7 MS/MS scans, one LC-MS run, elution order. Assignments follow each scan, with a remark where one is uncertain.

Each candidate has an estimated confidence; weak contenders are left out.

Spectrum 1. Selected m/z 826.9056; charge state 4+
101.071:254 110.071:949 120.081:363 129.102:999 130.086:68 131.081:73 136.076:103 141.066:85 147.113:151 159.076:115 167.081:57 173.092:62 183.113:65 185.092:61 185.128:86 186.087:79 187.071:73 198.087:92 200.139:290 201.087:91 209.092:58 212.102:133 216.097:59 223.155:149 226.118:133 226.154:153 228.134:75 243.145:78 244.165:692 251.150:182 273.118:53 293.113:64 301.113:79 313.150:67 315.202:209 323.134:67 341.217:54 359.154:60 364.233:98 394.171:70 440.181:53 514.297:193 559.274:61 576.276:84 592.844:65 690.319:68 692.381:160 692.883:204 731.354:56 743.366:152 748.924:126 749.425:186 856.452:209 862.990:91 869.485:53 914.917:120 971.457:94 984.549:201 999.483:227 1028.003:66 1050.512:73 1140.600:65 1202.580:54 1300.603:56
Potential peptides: no peptide assigned

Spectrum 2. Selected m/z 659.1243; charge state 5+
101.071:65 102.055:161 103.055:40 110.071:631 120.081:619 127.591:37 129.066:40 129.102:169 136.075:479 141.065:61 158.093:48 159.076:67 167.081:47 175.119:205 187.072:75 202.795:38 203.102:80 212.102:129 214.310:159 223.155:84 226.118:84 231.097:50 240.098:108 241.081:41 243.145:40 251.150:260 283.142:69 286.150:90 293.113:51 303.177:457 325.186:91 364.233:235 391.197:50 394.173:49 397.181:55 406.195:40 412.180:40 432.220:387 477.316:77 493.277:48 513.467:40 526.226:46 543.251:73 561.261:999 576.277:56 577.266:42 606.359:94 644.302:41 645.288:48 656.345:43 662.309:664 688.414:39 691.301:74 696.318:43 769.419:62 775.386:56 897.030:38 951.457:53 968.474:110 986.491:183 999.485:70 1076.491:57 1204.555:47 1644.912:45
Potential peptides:
1. ADNKFN[Deamidated]KEQQN[Deamidated]AFYEILHLPNLTEEQR [less likely]
2. ADNKFN[Deamidated]KEQQNAFYEILHLPNLTEEQR isolated at M+1 [less likely]
3. ADN[Deamidated]KFNKEQQN[Deamidated]AFYEILHLPNLTEEQR [less likely]
Ions assigned under the best match: {"101.071": "imm(Q)", "102.055": "imm(E)", "110.071": "imm(H)", "120.081": "imm(F)", "136.075": "imm(Y)", "158.093": "y1-NH3", "159.076": "a2", "175.119": "y1", "187.072": "b2", "203.102": "internal-TE-CO", "212.102": "internal-PN", "223.155": "internal-LH-CO", "231.097": "internal-TE", "243.145": "internal-NK", "251.150": "internal-LH", "286.150": "y2-NH3", "293.113": "internal-YE", "303.177": "y2", "325.186": "internal-LPN", "364.233": "internal-ILH", "391.197": "internal-KFN[Deamidated]", "406.195": "internal-YEI", "412.180": "b4-NH3", "432.220": "y3", "477.316": "internal-ILHL", "493.277": "internal-EILH", "543.251": "y4-H2O", "561.261": "y4", "576.277": "b5", "644.302": "y5-H2O", "645.288": "y5-NH3", "662.309": "y5", "691.301": "b6", "775.386": "y6", "968.474": "y8-H2O", "986.491": "y8", "1076.491": "b9", "1204.555": "b10"}

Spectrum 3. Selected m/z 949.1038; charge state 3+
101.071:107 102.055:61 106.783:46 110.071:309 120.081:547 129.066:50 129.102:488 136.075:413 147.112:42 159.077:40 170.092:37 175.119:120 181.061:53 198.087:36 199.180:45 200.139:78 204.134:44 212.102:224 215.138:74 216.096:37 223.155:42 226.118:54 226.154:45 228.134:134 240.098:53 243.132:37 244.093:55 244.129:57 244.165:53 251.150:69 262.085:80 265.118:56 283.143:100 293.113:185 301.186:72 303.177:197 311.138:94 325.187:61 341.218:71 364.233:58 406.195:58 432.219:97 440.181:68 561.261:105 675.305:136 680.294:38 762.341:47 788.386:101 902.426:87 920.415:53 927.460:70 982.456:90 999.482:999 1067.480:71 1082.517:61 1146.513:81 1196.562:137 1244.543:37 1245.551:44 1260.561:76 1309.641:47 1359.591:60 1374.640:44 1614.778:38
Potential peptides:
1. FN[Deamidated]KDQQSAFYEILNM[Oxidation]PNLNEEQR [about even]
2. FNKDQQ[Deamidated]SAFYEILNM[Oxidation]PNLNEEQR [less likely]
3. FNKDQ[Deamidated]QSAFYEILNM[Oxidation]PNLNEEQR [less likely]
Localization is not certain.
Ions assigned under the best match: {"101.071": "imm(Q)", "102.055": "imm(E)", "120.081": "imm(F)", "136.075": "imm(Y)", "159.077": "internal-SA", "175.119": "y1", "198.087": "internal-QS-H2O", "200.139": "internal-LN-CO", "212.102": "internal-PN", "215.138": "internal-EI-CO", "216.096": "internal-QS", "228.134": "internal-LN", "243.132": "internal-EI", "244.093": "internal-DQ", "244.129": "internal-N[Deamidated]K", "262.085": "internal-NM[Oxidation]", "265.118": "internal-YE-CO", "283.143": "internal-FY-CO", "293.113": "internal-YE", "303.177": "y2", "311.138": "internal-FY", "325.187": "internal-PNL", "341.218": "internal-ILN", "406.195": "internal-YEI", "432.219": "y3", "440.181": "internal-FYE", "561.261": "y4", "675.305": "y5", "680.294": "b11 2+", "762.341": "b6", "788.386": "y6", "902.426": "y7", "920.415": "b8", "982.456": "y8-NH3", "999.482": "y8", "1067.480": "b9", "1082.517": "y9-CH4SO", "1146.513": "y9", "1196.562": "y10-CH4SO", "1260.561": "y10", "1309.641": "y11-CH4SO", "1359.591": "b11"}

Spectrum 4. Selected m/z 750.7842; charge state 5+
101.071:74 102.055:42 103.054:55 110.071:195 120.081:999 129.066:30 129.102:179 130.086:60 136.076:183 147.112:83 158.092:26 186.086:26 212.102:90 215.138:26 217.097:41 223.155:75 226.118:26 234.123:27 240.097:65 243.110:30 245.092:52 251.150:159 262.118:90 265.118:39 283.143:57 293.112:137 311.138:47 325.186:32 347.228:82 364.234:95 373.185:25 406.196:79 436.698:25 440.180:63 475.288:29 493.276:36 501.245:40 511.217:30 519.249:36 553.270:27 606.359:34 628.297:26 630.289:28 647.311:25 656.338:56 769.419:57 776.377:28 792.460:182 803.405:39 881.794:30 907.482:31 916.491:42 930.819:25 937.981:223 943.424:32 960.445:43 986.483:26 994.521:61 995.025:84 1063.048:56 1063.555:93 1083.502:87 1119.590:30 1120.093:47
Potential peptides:
1. FNKEQQNAFYEILHLPNLTEEQRN[Deamidated]GFIQSLK [highly likely]
Bond coverage: 14 of 30
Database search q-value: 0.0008
Ions assigned: {"101.071": "imm(Q)", "102.055": "imm(E)", "110.071": "imm(H)", "120.081": "imm(F)", "129.102": "y1-H2O", "130.086": "y1-NH3", "136.076": "imm(Y)", "147.112": "y1", "158.092": "internal-NA-CO", "186.086": "internal-NA", "212.102": "internal-PN", "215.138": "internal-LT", "223.155": "internal-LH-CO", "234.123": "a2", "243.110": "internal-QN", "245.092": "b2-NH3", "251.150": "internal-LH", "262.118": "b2", "265.118": "internal-YE-CO", "283.143": "internal-FY-CO", "293.112": "internal-YE", "311.138": "internal-FY", "325.186": "internal-LPN", "347.228": "y3", "364.234": "internal-ILH", "373.185": "b3-NH3", "406.196": "internal-YEI", "436.698": "b7-NH3 2+", "440.180": "internal-FYE", "475.288": "y4", "493.276": "internal-EILH", "501.245": "b4-H2O", "511.217": "internal-AFYE", "519.249": "b4", "630.289": "b5-NH3", "647.311": "b5", "792.460": "y7", "881.794": "y22 3+", "907.482": "y8", "930.819": "y23 3+", "937.981": "y16 2+", "943.424": "b8-NH3", "960.445": "b8", "994.521": "y17 2+", "995.025": "y17 2+ isotope", "1063.048": "y18 2+", "1063.555": "y18 2+ isotope", "1119.590": "y19 2+", "1120.093": "y19 2+ isotope"}

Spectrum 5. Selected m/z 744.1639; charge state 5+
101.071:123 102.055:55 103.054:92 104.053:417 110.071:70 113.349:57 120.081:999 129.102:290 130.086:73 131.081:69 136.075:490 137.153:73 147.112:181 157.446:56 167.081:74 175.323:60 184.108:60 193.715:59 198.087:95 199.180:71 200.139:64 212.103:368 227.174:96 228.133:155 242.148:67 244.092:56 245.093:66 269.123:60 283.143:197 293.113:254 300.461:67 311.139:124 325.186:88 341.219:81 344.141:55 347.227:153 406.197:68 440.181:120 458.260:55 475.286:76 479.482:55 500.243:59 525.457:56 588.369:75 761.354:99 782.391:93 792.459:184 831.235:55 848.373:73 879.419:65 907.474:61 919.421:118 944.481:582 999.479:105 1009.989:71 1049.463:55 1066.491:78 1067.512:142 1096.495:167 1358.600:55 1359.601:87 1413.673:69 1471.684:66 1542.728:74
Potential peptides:
1. FNKDQQSAFYEILNMPNLNEEQRN[Deamidated]GFIQSLK [highly likely]
Bond coverage: 16 of 30
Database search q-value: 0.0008
Ions assigned: {"101.071": "imm(Q)", "102.055": "imm(E)", "104.053": "imm(M)", "120.081": "imm(F)", "129.102": "y1-H2O", "130.086": "y1-NH3", "136.075": "imm(Y)", "147.112": "y1", "184.108": "internal-PN-CO", "199.180": "internal-IL-CO", "200.139": "internal-LN-CO", "212.103": "internal-PN", "227.174": "internal-IL", "228.133": "internal-LN", "242.148": "internal-IQ", "244.092": "internal-DQ", "245.093": "b2-NH3", "283.143": "internal-FY-CO", "293.113": "internal-YE", "311.139": "internal-FY", "325.186": "internal-PNL", "341.219": "internal-ILN", "347.227": "y3", "406.197": "internal-YEI", "440.181": "internal-FYE", "458.260": "y4-NH3", "475.286": "y4", "500.243": "internal-KDQQ", "588.369": "y5", "761.354": "b6", "782.391": "y13 2+", "792.459": "y7", "848.373": "b7", "907.474": "y8", "919.421": "b8", "944.481": "y16 2+", "1009.989": "y17 2+", "1049.463": "b9-NH3", "1066.491": "b9", "1358.600": "b11", "1359.601": "b11 isotope", "1471.684": "b12", "1542.728": "y26 2+"}

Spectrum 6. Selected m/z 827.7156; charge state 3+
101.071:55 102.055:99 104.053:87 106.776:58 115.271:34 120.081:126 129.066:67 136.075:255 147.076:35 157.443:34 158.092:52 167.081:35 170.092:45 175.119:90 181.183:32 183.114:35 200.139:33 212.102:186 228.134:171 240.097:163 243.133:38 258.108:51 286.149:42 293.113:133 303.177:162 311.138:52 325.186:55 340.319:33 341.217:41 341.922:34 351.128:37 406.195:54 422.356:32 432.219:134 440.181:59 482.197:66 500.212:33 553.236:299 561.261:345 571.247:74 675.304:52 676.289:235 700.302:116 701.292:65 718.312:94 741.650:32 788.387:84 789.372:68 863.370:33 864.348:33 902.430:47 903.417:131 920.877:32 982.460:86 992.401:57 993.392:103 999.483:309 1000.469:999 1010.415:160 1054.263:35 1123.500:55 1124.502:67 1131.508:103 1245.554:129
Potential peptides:
1. EQQNAFYEILNMPNLN[Deamidated]EEQR [about even]
2. EQQNAFYEILNMPN[Deamidated]LNEEQR [about even]
Localization is not certain.
Ions assigned under the best match: {"101.071": "imm(Q)", "102.055": "a1", "104.053": "imm(M)", "120.081": "imm(F)", "136.075": "imm(Y)", "158.092": "y1-NH3", "175.119": "y1", "200.139": "internal-LN-CO", "212.102": "internal-PN", "228.134": "internal-LN", "240.097": "b2-H2O", "243.133": "internal-EI", "258.108": "b2", "286.149": "y2-NH3", "293.113": "internal-YE", "303.177": "y2", "311.138": "internal-FY", "325.186": "internal-PNL", "341.217": "internal-ILN", "406.195": "internal-YEI", "432.219": "y3", "440.181": "internal-FYE", "482.197": "b4-H2O", "500.212": "b4", "553.236": "b5-H2O", "561.261": "y4", "571.247": "b5", "676.289": "y5", "700.302": "b6-H2O", "701.292": "b6-NH3", "718.312": "b6", "789.372": "y6", "863.370": "b7-H2O", "864.348": "b7-NH3", "903.417": "y7", "982.460": "y8-H2O", "992.401": "b8-H2O", "993.392": "b8-NH3", "1000.469": "y8", "1010.415": "b8", "1123.500": "b9", "1124.502": "b9 isotope", "1131.508": "y9", "1245.554": "y10"}

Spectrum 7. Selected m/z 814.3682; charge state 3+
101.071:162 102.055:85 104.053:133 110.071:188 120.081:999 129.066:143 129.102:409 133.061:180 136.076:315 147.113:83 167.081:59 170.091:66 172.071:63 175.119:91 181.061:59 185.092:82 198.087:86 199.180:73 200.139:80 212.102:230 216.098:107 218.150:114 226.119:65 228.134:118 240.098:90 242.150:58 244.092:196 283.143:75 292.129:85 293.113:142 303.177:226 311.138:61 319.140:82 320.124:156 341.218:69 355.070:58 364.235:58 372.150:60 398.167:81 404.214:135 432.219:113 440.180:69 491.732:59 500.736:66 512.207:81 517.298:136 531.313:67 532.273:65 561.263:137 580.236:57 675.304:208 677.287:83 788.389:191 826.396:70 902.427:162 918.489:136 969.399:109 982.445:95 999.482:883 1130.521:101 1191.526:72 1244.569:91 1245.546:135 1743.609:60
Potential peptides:
1. DQQSAFYEILN[Deamidated]MPNLNEEQR isolated at M+1 [highly likely]
Bond coverage: 14 of 19
Ions assigned: {"101.071": "imm(Q)", "102.055": "imm(E)", "104.053": "imm(M)", "120.081": "imm(F)", "136.076": "imm(Y)", "175.119": "y1", "200.139": "internal-NL-CO", "212.102": "internal-PN", "216.098": "a2", "228.134": "internal-NL", "244.092": "b2", "283.143": "internal-FY-CO", "293.113": "internal-YE", "303.177": "y2", "311.138": "internal-FY", "372.150": "b3", "432.219": "y3", "440.180": "internal-FYE", "491.732": "y8-NH3 2+", "512.207": "b5-H2O", "561.263": "y4", "675.304": "y5", "677.287": "b6", "788.389": "y6", "902.427": "y7", "969.399": "b8", "999.482": "y8", "1130.521": "y9", "1245.546": "y10"}

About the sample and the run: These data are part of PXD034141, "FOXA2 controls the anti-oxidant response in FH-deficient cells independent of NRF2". In terms of species, the sample is from Mus musculus. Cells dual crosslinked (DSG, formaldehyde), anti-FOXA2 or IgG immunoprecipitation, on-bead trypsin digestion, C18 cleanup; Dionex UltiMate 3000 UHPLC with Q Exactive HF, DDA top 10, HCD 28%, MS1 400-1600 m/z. Experimental condition: strain: Fh1-/- clone 1 cell line; material: cells; genotype: Fh1 knockout; treatment: normal IgG pull-down; time: 48 hours culture; extract: RIME immunoprecipitation, on-bead tryptic digest. Enzyme used for proteolysis: trypsin. Spectra were recorded on Q Exactive HF using HCD fragmentation.